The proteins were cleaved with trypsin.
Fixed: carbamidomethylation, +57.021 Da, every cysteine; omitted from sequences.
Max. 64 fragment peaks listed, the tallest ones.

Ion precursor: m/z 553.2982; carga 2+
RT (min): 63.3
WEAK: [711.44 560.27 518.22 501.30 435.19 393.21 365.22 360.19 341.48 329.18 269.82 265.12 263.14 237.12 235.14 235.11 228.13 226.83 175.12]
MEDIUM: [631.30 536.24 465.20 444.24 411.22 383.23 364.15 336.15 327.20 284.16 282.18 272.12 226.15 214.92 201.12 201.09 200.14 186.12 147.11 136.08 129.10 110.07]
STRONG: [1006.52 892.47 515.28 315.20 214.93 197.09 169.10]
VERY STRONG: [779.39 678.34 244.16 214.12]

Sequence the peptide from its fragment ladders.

In neutral form, the 2+ precursor at m/z 553.2982 has a mass of 1104.582 Da.

The y series goes from the C-terminus, and its starting value is water plus a proton (19.018):
y1 147.11: +128.09 = K
y2 244.16: +97.05 = P
y3 315.20: +71.04 = A
y4 444.24: +129.04 = E
y5 515.28: +71.04 = A
y6 678.34: +163.06 = Y
y7 779.39: +101.05 = T
y8 892.47: +113.08 = L/I
y9 1006.52: +114.05 = N
End of the y ladder to MH+: 99.07 = V

b ions, from the N-terminus, starting at a proton (1.007):
b2 214.12: +213.11 = a gap, perhaps G + R, or N + V
b3 327.20: +113.08 = L/I

matched_peptide = VNLTYAEAPK; calculated_mass = 1104.582 Da. Caveat: nothing in these steps tells L from I.

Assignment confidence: secure, 99%
Annotation:
129.10  y1-H2O
136.08  Y immonium
147.11  y1
169.10  internal-AP
186.12  a2
197.09  b2-NH3
200.14  internal-NL-CO
201.09  internal-AE
214.12  b2
226.15  y2-H2O
228.13  internal-NL
235.11  internal-YA
237.12  internal-TY-CO
244.16  y2
265.12  internal-TY
272.12  internal-AEA
315.20  y3
327.20  b3
329.18  internal-NLT
336.15  internal-TYA
364.15  internal-YAE
411.22  b4-NH3
435.19  internal-YAEA
444.24  y4
465.20  internal-TYAE
515.28  y5
678.34  y6
779.39  y7
892.47  y8
1006.52  y9